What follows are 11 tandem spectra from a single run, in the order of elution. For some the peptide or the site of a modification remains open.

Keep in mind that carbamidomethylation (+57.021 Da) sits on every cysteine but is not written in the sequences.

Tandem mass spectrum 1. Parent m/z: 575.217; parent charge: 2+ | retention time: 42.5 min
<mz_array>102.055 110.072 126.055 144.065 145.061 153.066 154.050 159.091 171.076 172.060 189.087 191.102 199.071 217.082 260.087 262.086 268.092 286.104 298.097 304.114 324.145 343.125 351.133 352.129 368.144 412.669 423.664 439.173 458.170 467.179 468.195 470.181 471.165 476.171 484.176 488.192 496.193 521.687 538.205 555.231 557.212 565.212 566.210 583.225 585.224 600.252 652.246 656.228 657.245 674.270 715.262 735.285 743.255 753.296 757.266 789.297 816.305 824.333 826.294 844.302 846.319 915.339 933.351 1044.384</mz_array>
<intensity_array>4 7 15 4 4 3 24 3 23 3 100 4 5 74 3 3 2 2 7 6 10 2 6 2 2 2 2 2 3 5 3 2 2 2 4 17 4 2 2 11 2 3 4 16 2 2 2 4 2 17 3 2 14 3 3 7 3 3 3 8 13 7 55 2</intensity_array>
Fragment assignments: 102.055 (Imm-E), 110.072 (Imm-H), 145.061 (int SG), 159.091 (Imm-W), 189.087 (a2), 191.102 (y2), 199.071 (b2-H2O), 217.082 (b2), 260.087 (int SGD), 262.086 (int CT), 286.104 (b3-H2O), 298.097 (int HC), 304.114 (b3), 324.145 (int WH), 343.125 (b4-H2O), 351.133 (y3), 423.664 (y7 2+), 439.173 (int DWH), 458.170 (y8-H2O 2+), 467.179 (y8 2+), 470.181 (y4-H2O), 471.165 (b8-H2O 2+), 484.176 (int WHC), 488.192 (y4), 496.193 (int GDWH), 521.687 (b9-H2O 2+), 566.210 (parent-H2O 2+), 585.224 (int WHCT), 674.270 (y5), 789.297 (y6), 846.319 (y7), 915.339 (y8-H2O), 933.351 (y8), 1044.384 (y9-H2O)
Peptide matches: {"SESGDWHCTA": "99%"}
Source protein: Nucleoporin SEH1 (SEH1L, Q96EE3)
Position in protein: 42-51
Residues the ladder does not order: S1-E2, T9-A10

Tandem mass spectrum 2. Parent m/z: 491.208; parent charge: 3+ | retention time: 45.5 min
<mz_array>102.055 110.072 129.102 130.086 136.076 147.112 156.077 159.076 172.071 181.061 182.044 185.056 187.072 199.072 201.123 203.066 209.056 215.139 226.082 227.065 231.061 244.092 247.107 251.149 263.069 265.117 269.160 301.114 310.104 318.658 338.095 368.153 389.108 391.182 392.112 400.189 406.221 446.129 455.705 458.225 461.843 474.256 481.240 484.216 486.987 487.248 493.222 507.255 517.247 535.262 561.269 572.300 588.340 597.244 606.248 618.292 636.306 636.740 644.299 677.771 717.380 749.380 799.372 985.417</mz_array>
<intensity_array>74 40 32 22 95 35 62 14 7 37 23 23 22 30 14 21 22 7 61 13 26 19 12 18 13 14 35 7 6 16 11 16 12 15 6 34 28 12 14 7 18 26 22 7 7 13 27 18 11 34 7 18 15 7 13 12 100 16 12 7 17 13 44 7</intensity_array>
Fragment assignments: 102.055 (Imm-E), 110.072 (Imm-H), 136.076 (Imm-Y), 156.077 (y1), 159.076 (int GE-CO), 172.071 (int NG), 187.072 (int GE), 226.082 (b2-H2O), 227.065 (b2-NH3), 244.092 (b2), 247.107 (int YT-H2O), 251.149 (y2-H2O), 265.117 (int YT), 269.160 (y2), 301.114 (int ENG), 318.658 (y5 2+), 368.153 (int TEH), 391.182 (y6-H2O 2+), 400.189 (y6 2+), 406.221 (y3), 455.705 (y7-H2O 2+), 481.240 (int TEHL), 484.216 (y8-H2O 2+), 493.222 (y8 2+), 517.247 (y4-H2O), 535.262 (y4), 606.248 (y10-NH3 2+), 618.292 (y5-H2O), 636.306 (y5), 799.372 (y6)
Peptide matches: {"QN[Deamidated]ENGEYTEHLH": "45%", "Q[Deamidated]NENGEYTEHLH": "45%", "QNEN[Deamidated]GEYTEHLH": "5%"}
These differ only in where the modification sits.
Source protein: Transcription factor CP2-like protein 1 (TFCP2L1, Q9NZI6)
Position in protein: 198-209

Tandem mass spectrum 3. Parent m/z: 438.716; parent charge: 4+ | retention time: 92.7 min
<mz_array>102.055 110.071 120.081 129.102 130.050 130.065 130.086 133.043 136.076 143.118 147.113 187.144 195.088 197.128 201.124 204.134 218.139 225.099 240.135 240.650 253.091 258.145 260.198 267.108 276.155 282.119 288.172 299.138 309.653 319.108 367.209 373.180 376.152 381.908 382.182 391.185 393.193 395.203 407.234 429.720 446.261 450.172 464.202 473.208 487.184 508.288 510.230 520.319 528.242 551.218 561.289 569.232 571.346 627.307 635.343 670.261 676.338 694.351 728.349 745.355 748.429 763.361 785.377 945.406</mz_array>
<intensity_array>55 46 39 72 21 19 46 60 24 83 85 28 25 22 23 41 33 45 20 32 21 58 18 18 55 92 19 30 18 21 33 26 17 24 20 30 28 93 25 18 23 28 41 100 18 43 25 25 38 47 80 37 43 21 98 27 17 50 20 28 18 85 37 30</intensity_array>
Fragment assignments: 102.055 (Imm-E), 110.071 (Imm-H), 129.102 (y1-H2O), 130.086 (y1-NH3), 133.043 (Imm-C(cam)), 147.113 (y1), 195.088 (int HG), 201.124 (int TV), 225.099 (b2), 253.091 (int HD), 258.145 (y2-H2O), 276.155 (y2), 282.119 (b3), 319.108 (int CGT), 367.209 (a4), 391.185 (y3), 393.193 (y7 2+), 395.203 (b4), 464.202 (y8-H2O 2+), 473.208 (y8 2+), 508.288 (b5), 510.230 (y4-H2O), 528.242 (y4), 627.307 (y5), 676.338 (b7-H2O), 694.351 (b7), 728.349 (y6), 785.377 (y7), 945.406 (y8)
Peptide matches: {"SHGILEGICGTVHDEK": "99%"}
Source protein: Caspase-4 (CASP4, P49662)
Position in protein: 209-224
Residues the ladder does not order: S1-H2, E6-G7

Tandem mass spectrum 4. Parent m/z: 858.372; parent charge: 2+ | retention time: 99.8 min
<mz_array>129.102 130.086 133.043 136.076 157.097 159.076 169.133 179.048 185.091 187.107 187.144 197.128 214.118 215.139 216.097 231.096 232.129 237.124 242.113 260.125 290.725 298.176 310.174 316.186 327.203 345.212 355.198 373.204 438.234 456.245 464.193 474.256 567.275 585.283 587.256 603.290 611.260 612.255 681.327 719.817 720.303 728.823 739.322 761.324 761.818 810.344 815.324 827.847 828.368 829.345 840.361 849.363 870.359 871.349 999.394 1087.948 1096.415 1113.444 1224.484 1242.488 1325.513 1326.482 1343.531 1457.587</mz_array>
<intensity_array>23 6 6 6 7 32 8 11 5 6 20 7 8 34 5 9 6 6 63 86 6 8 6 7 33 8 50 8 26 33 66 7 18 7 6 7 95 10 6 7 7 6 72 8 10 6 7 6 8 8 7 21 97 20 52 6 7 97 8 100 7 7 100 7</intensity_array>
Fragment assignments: 133.043 (Imm-C(cam)), 159.076 (b2), 179.048 (y1), 187.144 (int TL-CO), 197.128 (int TL-H2O), 215.139 (int TL), 231.096 (int TE), 232.129 (a3), 242.113 (b3-H2O), 260.125 (b3), 298.176 (int TLT-H2O), 316.186 (int TLT), 345.212 (a4), 355.198 (b4-H2O), 373.204 (b4), 456.245 (b5-H2O), 464.193 (y3), 474.256 (b5), 585.283 (b6-H2O), 603.290 (b6), 611.260 (y4), 719.817 (y11-H2O 2+), 720.303 (y11-NH3 2+), 728.823 (y11 2+), 739.322 (y5), 828.368 (b8-H2O), 829.345 (b8-NH3), 849.363 (parent-H2O 2+), 870.359 (y6), 999.394 (y7), 1096.415 (y8-NH3), 1113.444 (y8), 1224.484 (y9-H2O), 1242.488 (y9), 1325.513 (y10-H2O), 1343.531 (y10)
Peptide matches: {"TGTLTENEMQFREC": "99%"}
Source protein: Phospholipid-transporting ATPase IF (ATP11B, Q9Y2G3)
Position in protein: 409-422
Residues the ladder does not order: T1-G2, R12-E13

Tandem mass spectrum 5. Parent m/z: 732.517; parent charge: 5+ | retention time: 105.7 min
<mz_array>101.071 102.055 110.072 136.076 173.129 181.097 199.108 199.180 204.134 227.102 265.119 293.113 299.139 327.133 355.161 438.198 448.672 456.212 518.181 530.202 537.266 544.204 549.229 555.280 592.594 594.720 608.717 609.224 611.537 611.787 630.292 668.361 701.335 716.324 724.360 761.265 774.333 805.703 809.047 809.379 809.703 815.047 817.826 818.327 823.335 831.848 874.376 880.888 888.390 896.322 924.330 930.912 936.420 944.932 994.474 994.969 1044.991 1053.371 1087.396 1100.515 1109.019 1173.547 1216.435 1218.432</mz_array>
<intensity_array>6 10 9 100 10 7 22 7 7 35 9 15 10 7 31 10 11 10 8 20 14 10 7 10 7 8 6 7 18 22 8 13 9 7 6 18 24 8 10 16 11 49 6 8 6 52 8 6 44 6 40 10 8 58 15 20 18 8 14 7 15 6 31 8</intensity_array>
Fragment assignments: 101.071 (Imm-Q), 102.055 (Imm-E), 110.072 (Imm-H), 136.076 (Imm-Y), 199.108 (int EP-CO), 204.134 (y2), 227.102 (int EP), 265.119 (int YE-CO), 293.113 (int YE), 299.139 (int YY-CO), 327.133 (int YY), 355.161 (int PEQ), 456.212 (int PEQT), 518.181 (b4), 544.204 (b9 2+), 555.280 (int PEQTV), 592.594 (y14 3+), 608.717 (b10 2+), 609.224 (b10 2+ 13C), 630.292 (y15 3+), 668.361 (int PEQTVL), 701.335 (y6), 761.265 (b7), 774.333 (y12 2+), 815.047 (y20 3+), 823.335 (y13-NH3 2+), 831.848 (y13 2+), 888.390 (y14 2+), 924.330 (b8), 936.420 (y15-NH3 2+), 944.932 (y15 2+), 994.474 (y16 2+), 994.969 (y16 2+ 13C), 1044.991 (y17 2+), 1087.396 (b9), 1100.515 (y18-NH3 2+), 1109.019 (y18 2+), 1173.547 (y19 2+), 1216.435 (b10)
Peptide matches: {"GCYHN[Deamidated]GAYYEPEQTVLIDNCRQQCTCHVGK": "99%"}
Source protein: IgGFc-binding protein (FCGBP, Q9Y6R7)
Position in protein: 2787-2816
Residues the ladder does not order: G1-H4, N5-A7, N19-C24, T25-V28, G29-K30

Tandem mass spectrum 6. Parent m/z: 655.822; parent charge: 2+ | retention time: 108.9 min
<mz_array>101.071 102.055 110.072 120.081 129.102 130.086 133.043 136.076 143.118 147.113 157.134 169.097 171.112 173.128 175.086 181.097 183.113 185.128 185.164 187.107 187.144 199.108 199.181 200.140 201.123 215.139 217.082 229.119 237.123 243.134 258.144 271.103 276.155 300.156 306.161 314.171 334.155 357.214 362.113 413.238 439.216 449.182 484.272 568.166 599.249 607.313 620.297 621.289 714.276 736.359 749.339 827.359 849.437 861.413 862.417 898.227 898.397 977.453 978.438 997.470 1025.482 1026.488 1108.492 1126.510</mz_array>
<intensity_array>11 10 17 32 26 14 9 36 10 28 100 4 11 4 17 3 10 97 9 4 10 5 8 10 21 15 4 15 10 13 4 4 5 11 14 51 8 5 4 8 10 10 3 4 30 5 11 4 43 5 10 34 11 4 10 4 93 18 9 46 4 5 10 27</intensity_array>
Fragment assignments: 102.055 (Imm-E), 129.102 (y1-H2O), 130.086 (y1-NH3), 133.043 (Imm-C(cam)), 136.076 (Imm-Y), 143.118 (int VA-CO), 147.113 (y1), 157.134 (a2), 171.112 (int VA), 185.128 (b2), 201.123 (int EV-CO), 215.139 (int LE-CO), 229.119 (int EV), 243.134 (int LE), 258.144 (y2-H2O), 276.155 (y2), 300.156 (int EVA), 314.171 (b3), 413.238 (b4), 439.216 (y3), 484.272 (b5), 568.166 (int DCYE), 599.249 (y4), 620.297 (y10 2+), 714.276 (y5), 827.359 (y6), 898.397 (y7), 997.470 (y8), 1108.492 (y9-H2O), 1126.510 (y9)
Peptide matches: {"ALEVAIDCYEK": "99%"}
Source protein: Leucine-rich PPR motif-containing protein, mitochondrial (LRPPRC, P42704)
Position in protein: 841-851
Residues the ladder does not order: none

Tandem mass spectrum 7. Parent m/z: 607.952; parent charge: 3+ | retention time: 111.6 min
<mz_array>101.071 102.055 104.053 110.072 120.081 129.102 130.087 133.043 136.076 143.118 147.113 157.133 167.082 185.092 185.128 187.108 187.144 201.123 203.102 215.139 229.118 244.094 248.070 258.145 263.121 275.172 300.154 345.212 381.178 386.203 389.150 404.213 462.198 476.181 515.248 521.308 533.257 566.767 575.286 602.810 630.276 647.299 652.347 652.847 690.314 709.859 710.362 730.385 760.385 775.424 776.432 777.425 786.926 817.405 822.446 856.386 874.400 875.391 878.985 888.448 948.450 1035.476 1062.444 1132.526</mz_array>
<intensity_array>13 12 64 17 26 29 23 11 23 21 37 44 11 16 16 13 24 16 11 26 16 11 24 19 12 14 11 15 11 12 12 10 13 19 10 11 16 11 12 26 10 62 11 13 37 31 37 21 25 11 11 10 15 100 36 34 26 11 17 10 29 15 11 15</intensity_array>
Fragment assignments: 101.071 (Imm-Q), 102.055 (Imm-E), 104.053 (Imm-M), 129.102 (y1-H2O), 130.087 (y1-NH3), 133.043 (Imm-C(cam)), 147.113 (y1), 167.082 (int PS-H2O), 185.092 (int PS), 187.144 (a2), 201.123 (int ID-CO), 215.139 (b2), 229.118 (int ID), 244.094 (int NE), 248.070 (int SC), 258.145 (y2-NH3), 275.172 (y2), 386.203 (y3-H2O), 389.150 (int CID), 404.213 (y3), 462.198 (b4), 476.181 (int SCID), 515.248 (y4-H2O), 533.257 (y4), 566.767 (y10 2+), 575.286 (b5), 630.276 (y5-NH3), 647.299 (y5), 690.314 (b6), 760.385 (y6), 817.405 (y7), 856.386 (b8-H2O), 874.400 (b8), 948.450 (y8), 1035.476 (y9), 1132.526 (y10)
Peptide matches: {"LTSCIDPSMGLNEEQK": "99%"}
Source protein: Isobutyryl-CoA dehydrogenase, mitochondrial (ACAD8, Q9UKU7)
Position in protein: 31-46
Residues the ladder does not order: L1-T2, S3-C4

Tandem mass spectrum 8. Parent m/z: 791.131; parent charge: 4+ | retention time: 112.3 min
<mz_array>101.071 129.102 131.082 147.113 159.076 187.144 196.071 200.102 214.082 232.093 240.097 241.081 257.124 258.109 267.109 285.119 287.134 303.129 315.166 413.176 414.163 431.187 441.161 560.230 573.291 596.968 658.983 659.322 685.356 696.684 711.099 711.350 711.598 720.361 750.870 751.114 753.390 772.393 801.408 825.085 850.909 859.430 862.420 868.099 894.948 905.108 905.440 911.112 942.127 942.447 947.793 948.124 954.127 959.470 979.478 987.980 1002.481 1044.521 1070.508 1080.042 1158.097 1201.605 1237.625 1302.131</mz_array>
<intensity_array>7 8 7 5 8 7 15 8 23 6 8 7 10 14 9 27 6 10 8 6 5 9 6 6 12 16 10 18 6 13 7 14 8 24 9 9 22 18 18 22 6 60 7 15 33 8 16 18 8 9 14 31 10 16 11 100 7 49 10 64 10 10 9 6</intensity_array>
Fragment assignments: 101.071 (Imm-Q), 129.102 (y1-H2O), 131.082 (int SA-CO), 147.113 (y1), 159.076 (int SA), 200.102 (int AQ), 214.082 (b3-H2O), 232.093 (b3), 240.097 (int QE-H2O), 258.109 (int QE), 285.119 (b4-H2O), 287.134 (int SAQ), 303.129 (b4), 315.166 (int ASGV), 413.176 (b5-H2O), 414.163 (b5-NH3), 431.187 (b5), 560.230 (b6), 573.291 (y15 3+), 596.968 (y16 3+), 658.983 (y18 3+), 659.322 (y18 3+ 13C), 696.684 (y19 3+), 720.361 (y20 3+), 753.390 (y13 2+), 772.393 (y22 3+), 801.408 (y23 3+), 825.085 (y24 3+), 850.909 (y15-NH3 2+), 859.430 (y15 2+), 868.099 (y25 3+), 894.948 (y16 2+), 911.112 (y26 3+), 959.470 (y17 2+), 987.980 (y18 2+), 1044.521 (y19 2+), 1080.042 (y20 2+), 1201.605 (y23 2+)
Peptide matches: {"GSSAQEEASGVALGEAPDHSYESLRVTSAQK": "99%"}
Source protein: Delta(3,5)-Delta(2,4)-dienoyl-CoA isomerase, mitochondrial (ECH1, Q13011)
Position in protein: 35-65
Residues the ladder does not order: G1-S3, G10-V11, P17-D18, H19-Q30

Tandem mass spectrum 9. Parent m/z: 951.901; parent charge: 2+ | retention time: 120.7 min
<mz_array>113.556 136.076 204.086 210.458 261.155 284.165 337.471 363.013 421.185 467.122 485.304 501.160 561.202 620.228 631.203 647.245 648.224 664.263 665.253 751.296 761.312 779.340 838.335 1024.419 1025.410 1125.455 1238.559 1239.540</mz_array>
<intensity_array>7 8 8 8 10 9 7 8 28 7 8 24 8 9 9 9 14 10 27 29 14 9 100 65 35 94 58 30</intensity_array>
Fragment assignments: 261.155 (y2), 421.185 (y3), 501.160 (b5-NH3), 647.245 (b6-H2O), 648.224 (b6-NH3), 664.263 (y5), 665.253 (b6), 751.296 (y6), 761.312 (b7-NH3), 838.335 (y7), 1024.419 (y8), 1125.455 (y9), 1238.559 (y10), 1239.540 (b11)
Peptide matches: {"SSN[Deamidated]NNFLTWSSNECNK": "65%", "SSNN[Deamidated]NFLTWSSNECNK": "30%"}
These differ only in where the modification sits.
Source protein: Regenerating islet-derived protein 4 (REG4, Q9BYZ8)
Position in protein: 133-148

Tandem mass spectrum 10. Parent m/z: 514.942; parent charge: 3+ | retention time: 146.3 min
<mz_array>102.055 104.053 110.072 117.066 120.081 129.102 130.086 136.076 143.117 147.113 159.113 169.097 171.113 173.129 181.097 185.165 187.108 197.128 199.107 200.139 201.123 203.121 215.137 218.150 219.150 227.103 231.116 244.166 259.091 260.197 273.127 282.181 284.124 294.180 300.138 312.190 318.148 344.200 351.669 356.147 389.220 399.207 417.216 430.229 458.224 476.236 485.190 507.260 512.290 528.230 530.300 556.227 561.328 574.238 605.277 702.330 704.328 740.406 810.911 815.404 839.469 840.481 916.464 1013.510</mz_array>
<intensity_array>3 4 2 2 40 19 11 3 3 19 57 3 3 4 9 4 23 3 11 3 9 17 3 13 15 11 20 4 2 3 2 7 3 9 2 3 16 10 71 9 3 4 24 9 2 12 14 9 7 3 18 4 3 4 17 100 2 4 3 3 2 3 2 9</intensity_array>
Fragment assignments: 102.055 (Imm-E), 104.053 (Imm-M), 129.102 (y1-H2O), 130.086 (y1-NH3), 147.113 (y1), 159.113 (a2), 169.097 (b2-H2O), 171.113 (int PT-CO), 181.097 (int PT-H2O), 187.108 (b2), 197.128 (int TI-H2O), 199.107 (int PT), 200.139 (y2-H2O), 201.123 (y2-NH3), 203.121 (int VM-CO), 215.137 (int TI), 218.150 (y2), 227.103 (int PE), 231.116 (int VM), 259.091 (int EE), 294.180 (int LPT-H2O), 300.138 (b3-H2O), 312.190 (int LPT), 318.148 (b3), 344.200 (int MVL), 351.669 (y6 2+), 356.147 (int PEE), 389.220 (a4), 399.207 (b4-H2O), 417.216 (b4), 458.224 (y4-H2O), 476.236 (y4), 485.190 (int PEEE), 507.260 (y9 2+), 512.290 (b5-H2O), 530.300 (b5), 556.227 (int PEEEA), 605.277 (y5), 702.330 (y6), 916.464 (y8), 1013.510 (y9)
Peptide matches: {"SVMVLPTIPEEEAK": "99%"}
Source protein: Peroxiredoxin-6 (PRDX6, P30041)
Position in protein: 186-199
Residues the ladder does not order: S1-V2, T7-I8

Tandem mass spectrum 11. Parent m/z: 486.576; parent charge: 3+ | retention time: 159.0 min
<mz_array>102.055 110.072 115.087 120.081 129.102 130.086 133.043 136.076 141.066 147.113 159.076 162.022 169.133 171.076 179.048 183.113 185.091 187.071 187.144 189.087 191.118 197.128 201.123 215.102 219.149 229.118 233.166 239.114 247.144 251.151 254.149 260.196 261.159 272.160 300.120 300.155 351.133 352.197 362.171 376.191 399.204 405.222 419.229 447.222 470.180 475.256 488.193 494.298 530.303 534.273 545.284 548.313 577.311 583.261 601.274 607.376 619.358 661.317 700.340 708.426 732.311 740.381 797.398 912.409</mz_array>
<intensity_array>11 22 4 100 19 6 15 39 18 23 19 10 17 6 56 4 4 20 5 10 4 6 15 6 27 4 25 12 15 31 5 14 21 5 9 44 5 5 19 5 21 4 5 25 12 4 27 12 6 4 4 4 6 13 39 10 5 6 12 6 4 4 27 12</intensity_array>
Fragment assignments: 110.072 (Imm-H), 120.081 (Imm-F), 133.043 (Imm-C(cam)), 159.076 (a2), 169.133 (int PV-CO), 179.048 (y1), 187.071 (b2), 197.128 (int PV), 201.123 (int DI-CO), 215.102 (int VD), 219.149 (int FV-CO), 229.118 (int DI), 233.166 (int IF-CO), 239.114 (int HT), 247.144 (int FV), 251.151 (int LH), 261.159 (int IF), 272.160 (a3), 300.155 (b3), 351.133 (y3), 352.197 (int LHT), 362.171 (int FVD), 399.204 (y7 2+), 419.229 (a4), 447.222 (b4), 470.180 (y4-H2O), 475.256 (int DIFV), 488.193 (y4), 545.284 (b10-H2O 2+), 548.313 (int PVLHT), 583.261 (y5-H2O), 601.274 (y5), 619.358 (int PVLHTA), 661.317 (b6), 700.340 (y6), 797.398 (y7), 912.409 (y8)
Peptide matches: {"ADIFVDPVLHTAC": "99%"}
Source protein: Golgi apparatus protein 1 (GLG1, Q92896)
Position in protein: 1059-1071
Residues the ladder does not order: A1-D2, T11-A12

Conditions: The sample originates from Homo sapiens. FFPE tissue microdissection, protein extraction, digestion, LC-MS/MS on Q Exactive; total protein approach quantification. Sample details: material: colorectal tissue, microdissected cells (FFPE); clinical group: adenoma. Dissociation method: HCD.